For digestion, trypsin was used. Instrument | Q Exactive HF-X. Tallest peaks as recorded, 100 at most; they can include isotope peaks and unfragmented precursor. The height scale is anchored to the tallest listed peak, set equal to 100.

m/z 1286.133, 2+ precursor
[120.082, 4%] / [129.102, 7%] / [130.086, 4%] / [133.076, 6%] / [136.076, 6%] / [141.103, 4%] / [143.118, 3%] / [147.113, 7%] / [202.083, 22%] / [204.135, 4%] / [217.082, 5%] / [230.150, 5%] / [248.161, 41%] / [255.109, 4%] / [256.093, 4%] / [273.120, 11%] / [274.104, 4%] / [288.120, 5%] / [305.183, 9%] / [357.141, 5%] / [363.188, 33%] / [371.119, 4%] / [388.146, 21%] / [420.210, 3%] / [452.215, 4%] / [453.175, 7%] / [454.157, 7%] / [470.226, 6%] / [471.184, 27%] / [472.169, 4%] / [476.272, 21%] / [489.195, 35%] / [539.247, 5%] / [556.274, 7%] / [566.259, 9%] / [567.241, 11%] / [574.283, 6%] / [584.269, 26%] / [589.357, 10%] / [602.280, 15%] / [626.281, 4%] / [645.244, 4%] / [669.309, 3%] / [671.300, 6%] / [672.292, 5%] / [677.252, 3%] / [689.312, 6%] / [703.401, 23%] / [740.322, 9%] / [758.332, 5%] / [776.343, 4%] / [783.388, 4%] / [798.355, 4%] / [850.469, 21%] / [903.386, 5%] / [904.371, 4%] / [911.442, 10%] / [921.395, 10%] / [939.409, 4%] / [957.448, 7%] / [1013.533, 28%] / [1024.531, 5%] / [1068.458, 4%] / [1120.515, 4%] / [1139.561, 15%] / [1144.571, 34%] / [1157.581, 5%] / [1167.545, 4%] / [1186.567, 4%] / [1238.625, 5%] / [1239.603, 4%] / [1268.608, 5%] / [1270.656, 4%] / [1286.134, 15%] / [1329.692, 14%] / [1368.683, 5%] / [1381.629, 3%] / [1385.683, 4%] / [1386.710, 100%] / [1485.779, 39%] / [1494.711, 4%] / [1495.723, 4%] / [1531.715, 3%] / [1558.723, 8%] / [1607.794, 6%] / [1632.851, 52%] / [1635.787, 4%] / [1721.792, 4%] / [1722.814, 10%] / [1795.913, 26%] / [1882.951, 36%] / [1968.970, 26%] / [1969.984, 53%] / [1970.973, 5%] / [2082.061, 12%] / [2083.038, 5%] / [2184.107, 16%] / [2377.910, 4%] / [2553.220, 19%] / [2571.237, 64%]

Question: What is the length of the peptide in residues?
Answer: 22 residues in total.

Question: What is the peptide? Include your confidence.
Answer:
1. NSADTISSYFVGK(cam)MYFNLIDTK, very likely

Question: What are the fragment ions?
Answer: 1386.710 y11, 2571.237 precursor, 1969.984 y16, 1632.851 y13, 248.161 y2, 1485.779 y12, 1882.951 y15, 489.195 b5, 1144.571 y9, 363.188 y3, 1013.533 y8, 471.184 b5-H2O, 584.269 b6-H2O, 1795.913 y14, 703.401 y6, 202.083 b2, 476.272 y4, 850.469 y7, 388.146 b4, 2184.107 y18, 602.280 b6, 1286.134 precursor++, 1329.692 y10, 273.120 b3, 589.357 y5, 921.395 b9-H2O, 1558.723 b14, 129.102 y1-H2O, 147.113 y1, 671.300 b7-H2O, 689.312 b7, 574.283 a6, 136.076 imm(Y), 230.150 y2-H2O, 758.332 b8-H2O, 288.120 int ADT, 217.082 int DT, 1970.973 y16 iso1, 371.119 b4-NH3, 274.104 int SAD, 472.169 b5-NH3, 1721.792 b15, 1068.458 b10-H2O, 255.109 b3-H2O, 776.343 b8, 120.082 imm(F), 130.086 y1-NH3, 939.409 b9, 256.093 b3-NH3, 1167.545 b11-H2O

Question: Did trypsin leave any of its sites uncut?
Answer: No, none.